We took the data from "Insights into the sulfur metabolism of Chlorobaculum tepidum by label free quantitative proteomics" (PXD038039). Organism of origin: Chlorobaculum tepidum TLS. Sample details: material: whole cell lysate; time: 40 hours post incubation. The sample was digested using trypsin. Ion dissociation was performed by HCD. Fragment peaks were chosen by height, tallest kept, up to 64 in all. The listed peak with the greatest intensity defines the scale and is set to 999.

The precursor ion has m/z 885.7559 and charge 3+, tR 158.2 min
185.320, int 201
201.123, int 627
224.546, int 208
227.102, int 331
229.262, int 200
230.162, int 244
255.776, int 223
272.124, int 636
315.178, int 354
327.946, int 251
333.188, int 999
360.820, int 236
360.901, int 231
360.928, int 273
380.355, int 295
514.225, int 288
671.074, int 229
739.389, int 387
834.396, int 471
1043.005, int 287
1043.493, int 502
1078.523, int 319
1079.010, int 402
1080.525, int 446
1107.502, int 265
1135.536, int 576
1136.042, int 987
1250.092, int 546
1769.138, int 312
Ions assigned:
333.188,y3+ +SAR
834.396,y8+
1080.525,y10+ +FV
1043.493,y18++
1079.010,y19++ +A
1136.042,y20++ +N
1250.092,y22++ +DI
272.124,b3+ +GVD
315.178,y3-H2O+
201.123,SL internal
Candidate: GVDINAFSDEERQ[Deamidated]IFVESLGDSAR
ID confidence: very low, 30%
Not ruled out: GVDIN[Deamidated]AFSDEERQIFVESLGDSAR [very low, 10%]; none of these [low, 60%]
Measured neutral mass: 2654.246 Da